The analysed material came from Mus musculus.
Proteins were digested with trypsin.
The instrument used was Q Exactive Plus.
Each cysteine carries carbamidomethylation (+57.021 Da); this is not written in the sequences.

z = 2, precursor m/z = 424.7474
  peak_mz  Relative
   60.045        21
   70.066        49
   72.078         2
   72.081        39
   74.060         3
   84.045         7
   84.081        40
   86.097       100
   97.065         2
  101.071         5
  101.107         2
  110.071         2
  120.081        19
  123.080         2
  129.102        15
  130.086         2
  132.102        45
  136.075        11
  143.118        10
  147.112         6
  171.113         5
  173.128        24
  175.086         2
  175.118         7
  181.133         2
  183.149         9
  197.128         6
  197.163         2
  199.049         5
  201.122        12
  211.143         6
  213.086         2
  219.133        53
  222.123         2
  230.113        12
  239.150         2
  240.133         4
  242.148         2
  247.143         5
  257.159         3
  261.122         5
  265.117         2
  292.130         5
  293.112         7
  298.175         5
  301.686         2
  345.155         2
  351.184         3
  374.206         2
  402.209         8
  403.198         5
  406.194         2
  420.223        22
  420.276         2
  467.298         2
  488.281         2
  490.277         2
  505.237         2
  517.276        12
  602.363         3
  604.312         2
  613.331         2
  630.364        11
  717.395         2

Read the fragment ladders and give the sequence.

Precursor neutral mass is 847.480 Da (m/z 424.7474, charge state 2+).

b ions: N-terminus first, starting mass one proton (1.007):
b2 257.159: +256.152 = a gap consistent with K + Q
b3 420.223: +163.064 = Y
b4 517.276: +97.053 = P
b5 630.364: +113.088 = L/I
b6 717.395: +87.031 = S
Delta (MH+ - H2O - last b): 113.08 = L/I

Together the steps give [256.152]YPLSL, with each open stretch written as its mass. I and L are not distinguished.

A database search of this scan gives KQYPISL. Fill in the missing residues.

256.152 Da is KQ, whose residues add up to 256.154.
The whole peptide comes to 847.480 Da, against 847.480 measured.

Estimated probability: 95%
Annotation:
60.045 immonium S
70.066 immonium P
84.045 immonium Q-NH3
84.081 immonium K-NH3
86.097 immonium L/I
101.071 immonium Q
101.107 a1
132.102 y1
136.075 immonium Y
183.149 internal PI-CO
201.122 y2-H2O
211.143 internal PI
219.133 y2
239.150 b2-H2O
240.133 b2-NH3
257.159 b2
261.122 internal YP
292.130 internal QY
298.175 internal PIS
374.206 internal YPI
402.209 b3-H2O
403.198 b3-NH3
420.223 b3
517.276 b4
602.363 a5
613.331 b5-NH3
630.364 b5
717.395 b6